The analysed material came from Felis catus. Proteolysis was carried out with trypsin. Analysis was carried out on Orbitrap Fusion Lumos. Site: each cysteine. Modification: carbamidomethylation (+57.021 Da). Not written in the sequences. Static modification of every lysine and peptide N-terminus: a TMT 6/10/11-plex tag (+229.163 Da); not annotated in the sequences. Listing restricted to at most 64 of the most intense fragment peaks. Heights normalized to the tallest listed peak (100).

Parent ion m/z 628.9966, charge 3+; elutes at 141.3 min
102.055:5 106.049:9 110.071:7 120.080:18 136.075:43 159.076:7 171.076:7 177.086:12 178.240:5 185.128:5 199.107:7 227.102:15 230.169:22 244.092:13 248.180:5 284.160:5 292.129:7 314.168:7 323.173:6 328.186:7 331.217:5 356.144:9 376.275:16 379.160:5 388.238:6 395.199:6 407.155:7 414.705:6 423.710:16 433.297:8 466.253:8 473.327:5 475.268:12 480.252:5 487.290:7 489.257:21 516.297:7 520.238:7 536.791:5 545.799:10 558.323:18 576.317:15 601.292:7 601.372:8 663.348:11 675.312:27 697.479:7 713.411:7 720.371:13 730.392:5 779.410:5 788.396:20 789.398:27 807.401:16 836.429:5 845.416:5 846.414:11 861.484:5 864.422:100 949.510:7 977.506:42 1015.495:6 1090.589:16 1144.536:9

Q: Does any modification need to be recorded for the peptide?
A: No modification to report.

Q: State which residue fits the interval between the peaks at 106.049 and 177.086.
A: Here the gap is 71.037, a match for alanine (A) with its residue mass of 71.037.

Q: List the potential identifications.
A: SASTSGSGILVDAGYLAS, 0.99

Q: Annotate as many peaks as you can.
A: y1+ at 106.049, Imm-Y at 136.075, y2-H2O+ at 159.076, y2+ at 177.086, int LA at 185.128, tag ion at 230.169, int DAG at 244.092, int AGY at 292.129, int LVD at 328.186, b2+ at 388.238, int DAGY at 407.155, b3+ at 475.268, b4+ at 576.317, b5+ at 663.348, b6+ at 720.371, a7+ at 779.410, b7-H2O+ at 789.398, b7+ at 807.401, a8+ at 836.429, b8-H2O+ at 846.414, b8+ at 864.422, a9+ at 949.510, b9+ at 977.506, b10+ at 1090.589

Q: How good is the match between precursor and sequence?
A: Theory gives m/z 628.9966; the error is then 0.0 ppm.

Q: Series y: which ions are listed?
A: y1 and y2.

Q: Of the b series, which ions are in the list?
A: b2, b3, b4, b5, b6, b7, b8, b9 and b10.